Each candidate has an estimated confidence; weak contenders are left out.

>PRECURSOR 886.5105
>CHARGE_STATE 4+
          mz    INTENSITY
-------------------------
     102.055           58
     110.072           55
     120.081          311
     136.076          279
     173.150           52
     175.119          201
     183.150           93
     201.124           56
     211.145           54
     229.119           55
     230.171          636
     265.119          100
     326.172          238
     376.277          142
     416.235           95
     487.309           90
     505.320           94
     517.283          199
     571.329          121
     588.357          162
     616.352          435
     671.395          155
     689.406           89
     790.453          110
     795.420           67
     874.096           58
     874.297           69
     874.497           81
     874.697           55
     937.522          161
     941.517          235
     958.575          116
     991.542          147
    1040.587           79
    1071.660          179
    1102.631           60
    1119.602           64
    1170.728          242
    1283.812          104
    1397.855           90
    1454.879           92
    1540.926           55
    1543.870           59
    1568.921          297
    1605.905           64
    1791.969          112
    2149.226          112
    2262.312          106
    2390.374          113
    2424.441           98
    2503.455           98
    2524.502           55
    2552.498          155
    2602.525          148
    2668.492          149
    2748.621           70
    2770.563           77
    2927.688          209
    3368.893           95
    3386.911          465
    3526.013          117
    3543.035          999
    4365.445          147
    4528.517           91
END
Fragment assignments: y(1) +R (175.119) | y(7) (795.420) | y(9) +PV (991.542) | y(10) +Q (1119.602) | y(12) +K(tmt)E (1605.905) | y(14) +GE (1791.969) | y(15) +K(tmt) (2149.226) | y(16) +I (2262.312) | y(17) +Q (2390.374) | y(18) +L (2503.455) | y(19) +V (2602.525) | y(22) +PLD (2927.688) | b(2) +(tmt)-GE (416.235) | b(3) +T (517.283) | b(4) +V (616.352) | b(7) +PLD (941.517) | b(8) +V (1040.587) | b(16) (2424.441) | b(17) +Q (2552.498) | b(19) +PV (2748.621) | a(4) (588.357) | a(17) (2524.502) | p (3543.035) | PLD internal (326.172) | immonium E (102.055) | immonium F (120.081) | whole tag (230.171)
Possible peptides:
#1 (tmt)-GETVPLDVLQIK(tmt)GEK(tmt)EQPVFAMTGLR | very strong
Formula: C151[13C]12H271N36[15N]3O45S
Monoisotopic mass: 3542.0151 Da
Backbone bonds with an ion: 14 of 25
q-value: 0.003
Source protein: Acylglycerol kinase, mitochondrial (AGK, Q53H12)
Location: 185-210
Neutral mass: 3542.013 Da

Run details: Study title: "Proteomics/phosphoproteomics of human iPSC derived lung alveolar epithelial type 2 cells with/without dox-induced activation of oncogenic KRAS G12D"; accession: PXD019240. The specimen is from Homo sapiens. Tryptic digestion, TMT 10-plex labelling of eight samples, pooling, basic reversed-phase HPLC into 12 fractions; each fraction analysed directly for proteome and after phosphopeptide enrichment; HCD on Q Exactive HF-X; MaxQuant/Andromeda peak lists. The protease used was trypsin. Acquisition was done on Q Exactive HF-X. Fragment peaks have been charge-reduced to 1+ wherever their charge could be determined.